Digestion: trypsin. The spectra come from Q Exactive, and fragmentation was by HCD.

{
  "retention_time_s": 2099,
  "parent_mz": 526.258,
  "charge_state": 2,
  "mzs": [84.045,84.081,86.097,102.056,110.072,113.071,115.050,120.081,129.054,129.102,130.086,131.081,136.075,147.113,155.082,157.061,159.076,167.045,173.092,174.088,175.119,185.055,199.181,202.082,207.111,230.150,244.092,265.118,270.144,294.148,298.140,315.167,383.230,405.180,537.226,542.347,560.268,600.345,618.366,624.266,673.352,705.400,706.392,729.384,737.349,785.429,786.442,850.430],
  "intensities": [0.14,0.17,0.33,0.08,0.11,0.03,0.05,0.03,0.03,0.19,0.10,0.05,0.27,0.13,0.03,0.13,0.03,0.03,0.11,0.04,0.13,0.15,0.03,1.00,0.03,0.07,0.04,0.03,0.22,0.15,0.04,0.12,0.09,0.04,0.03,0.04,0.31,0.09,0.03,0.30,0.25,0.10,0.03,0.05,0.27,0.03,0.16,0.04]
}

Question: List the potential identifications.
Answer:
1. SNILSNEM(ox)K (prob. 99%)

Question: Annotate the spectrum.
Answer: 84.05 E-18 immonium; 84.08 K-17 immonium; 86.10 L/I immonium; 102.06 E immonium; 129.10 y1-18; 130.09 y1-17; 147.11 y1; 174.09 a2; 185.06 b2-17; 202.08 b2; 230.15 y2-64; 244.09 int. NE; 294.15 y2; 298.14 b3-17; 315.17 b3; 405.18 y3-18; 560.27 y5-64; 624.27 y5; 673.35 y6-64; 737.35 y6; 850.43 y7

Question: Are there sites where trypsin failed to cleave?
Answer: No missed cleavages.